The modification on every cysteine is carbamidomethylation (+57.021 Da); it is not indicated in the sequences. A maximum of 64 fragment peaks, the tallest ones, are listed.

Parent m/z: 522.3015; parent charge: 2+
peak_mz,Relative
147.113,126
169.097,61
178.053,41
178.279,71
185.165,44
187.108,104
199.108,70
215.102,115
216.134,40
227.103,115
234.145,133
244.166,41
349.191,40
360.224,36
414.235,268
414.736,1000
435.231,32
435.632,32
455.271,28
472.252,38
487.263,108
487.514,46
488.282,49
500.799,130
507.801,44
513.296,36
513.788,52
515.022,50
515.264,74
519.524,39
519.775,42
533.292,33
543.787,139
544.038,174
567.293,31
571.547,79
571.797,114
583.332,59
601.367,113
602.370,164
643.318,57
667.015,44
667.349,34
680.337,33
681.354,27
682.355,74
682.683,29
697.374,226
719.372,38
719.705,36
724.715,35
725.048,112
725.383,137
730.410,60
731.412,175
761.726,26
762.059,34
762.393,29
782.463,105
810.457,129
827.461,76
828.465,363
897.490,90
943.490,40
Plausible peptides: {"[Carbamyl]-IRAAQNISK": 0.55}
Ions assigned:
- 147.113: y1
- 216.134: y2-18
- 234.145: y2
- 349.191: b6(2+)
- 455.271: b4
- 513.296: prec-18(2+)
- 513.788: prec-17(2+)
- 583.332: b5
- 697.374: b6
- 782.463: a7
- 810.457: b7
- 897.490: b8

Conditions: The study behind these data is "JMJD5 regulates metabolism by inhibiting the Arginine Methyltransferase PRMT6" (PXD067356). The study's record names Homo sapiens and Mus musculus. Sample details: genotype: JMJD5 catalytically dead mutant. Proteins were proteolysed with trypsin. These are HCD spectra acquired on Orbitrap Fusion Lumos.